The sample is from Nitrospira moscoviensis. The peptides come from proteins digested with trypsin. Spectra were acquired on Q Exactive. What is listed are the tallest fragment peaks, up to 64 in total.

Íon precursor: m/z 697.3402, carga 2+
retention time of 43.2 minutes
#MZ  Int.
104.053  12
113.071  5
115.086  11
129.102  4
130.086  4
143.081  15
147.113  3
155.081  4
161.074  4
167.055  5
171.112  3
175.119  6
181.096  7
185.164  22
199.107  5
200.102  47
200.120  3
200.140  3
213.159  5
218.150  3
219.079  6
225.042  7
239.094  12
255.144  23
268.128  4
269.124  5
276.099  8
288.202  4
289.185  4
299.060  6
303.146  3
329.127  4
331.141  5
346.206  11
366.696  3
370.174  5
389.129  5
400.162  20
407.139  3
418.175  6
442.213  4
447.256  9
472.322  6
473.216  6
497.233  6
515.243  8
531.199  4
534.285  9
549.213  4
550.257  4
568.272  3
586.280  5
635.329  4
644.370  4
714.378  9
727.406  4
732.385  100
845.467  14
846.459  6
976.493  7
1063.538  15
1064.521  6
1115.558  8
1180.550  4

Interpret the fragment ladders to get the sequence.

Neutral mass 1392.666 Da (precursor m/z 697.3402, 2+).

Beginning at water plus a proton (19.018), read the y ions from the C-terminus:
y1 147.113: +128.095 = K
y2 218.150: +71.037 = A
y3 289.185: +71.035 = A
y4 346.206: +57.021 = G
y5 447.256: +101.050 = T
y6 534.285: +87.029 = S
y7 635.329: +101.044 = T
y8 732.385: +97.056 = P
y9 845.467: +113.082 = L/I
y11 1063.538: +218.071 = a gap that fits A + M(+15.99), or M + S (order open)
From the last y ion up to MH+: 330.14 = a gap that this step does not resolve

The b series is read from the N-terminus and starts from a proton (1.007):
b2 143.081: +142.074 = perhaps A + A
b3 200.102: +57.021 = G
b4 331.141: +131.039 = M
b5 418.175: +87.034 = S
b6 549.213: +131.038 = M

Partial sequence: [142.074 Da]GMSMLPTSTGAAK. Any L could be I.

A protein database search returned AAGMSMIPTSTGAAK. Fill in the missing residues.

AA weighs 142.074, for the gap of 142.074.
Total: 1392.674 Da calculated, 1392.666 Da from the precursor.

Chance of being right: 0.99
Explained peaks: imm. M (104.053); a_2 (115.086); y_1-H2O (129.102); y_1-NH3 (130.086); b_2 (143.081); y_1 (147.113); int(PT-CO) (171.112); int(PT-H2O) (181.096); int(PT) (199.107); b_3 (200.102); y_2-H2O (200.140); y_2 (218.150); int(MS) (219.079); int(GMS) (276.099); y_3 (289.185); a_4 (303.146); b_4 (331.141); y_4 (346.206); y_8++ (366.696); b_5-H2O (400.162); int(GMSM) (407.139); b_5 (418.175); y_5 (447.256); int(PTSTGA) (515.243); b_6-H2O (531.199); y_6 (534.285); b_6 (549.213); y_7 (635.329); y_8-H2O (714.378); y_8 (732.385); y_9 (845.467); y_11 (1063.538)